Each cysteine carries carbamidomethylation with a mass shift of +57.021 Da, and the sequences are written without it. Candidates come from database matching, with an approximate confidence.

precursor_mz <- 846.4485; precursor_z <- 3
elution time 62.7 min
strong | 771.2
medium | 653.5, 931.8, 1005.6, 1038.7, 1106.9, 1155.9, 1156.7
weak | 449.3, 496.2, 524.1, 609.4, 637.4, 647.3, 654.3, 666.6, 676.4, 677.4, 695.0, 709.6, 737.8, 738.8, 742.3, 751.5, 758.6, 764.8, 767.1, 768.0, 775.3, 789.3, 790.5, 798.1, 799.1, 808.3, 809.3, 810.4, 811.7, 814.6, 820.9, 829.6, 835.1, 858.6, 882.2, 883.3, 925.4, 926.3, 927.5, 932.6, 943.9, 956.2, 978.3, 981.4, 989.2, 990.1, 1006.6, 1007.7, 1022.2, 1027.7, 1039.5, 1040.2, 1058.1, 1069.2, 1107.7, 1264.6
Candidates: {"NLPHVDVRDVQGSDPVSLIAYDK": "very strong"}
Modifications: none
Chemical formula: C111H177N31O37
Monoisotopic mass: 2536.2922 Da
Precursor mass error: +12.4 ppm
Explained intensity: 57%
Cleavages seen: 9 of 22
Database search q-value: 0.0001
Neutral mass: 2536.324 Da
Residues the ladder does not order: N1-L2, R8-Q11, G12-D14, P15-I19, A20-K23
What each peak is: {"y4": 496.2, "y9": 1005.6, "y12": 1264.6, "y16++": 882.2, "y17++": 931.8, "y18++": 989.2, "y19++": 1038.7, "y20++": 1106.9, "y21++": 1155.9, "y21+++": 771.2, "b6": 676.4, "b11++": 637.4, "b14++": 767.1, "b6 13C": 677.4, "y9 13C": 1006.6}

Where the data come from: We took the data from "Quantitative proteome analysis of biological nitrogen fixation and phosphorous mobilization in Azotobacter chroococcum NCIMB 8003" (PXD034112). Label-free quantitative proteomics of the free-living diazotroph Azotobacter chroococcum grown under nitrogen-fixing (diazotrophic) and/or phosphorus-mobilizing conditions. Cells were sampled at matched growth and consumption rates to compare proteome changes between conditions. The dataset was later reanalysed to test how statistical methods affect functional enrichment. Experimental condition: organism: Azotobacter chroococcum; strain: NCIMB 8003; material: cells. Enzymatic digestion was performed using trypsin. Spectra were recorded on Orbitrap Fusion using CID fragmentation. The fragment scans are low resolution (about ±0.5 m/z).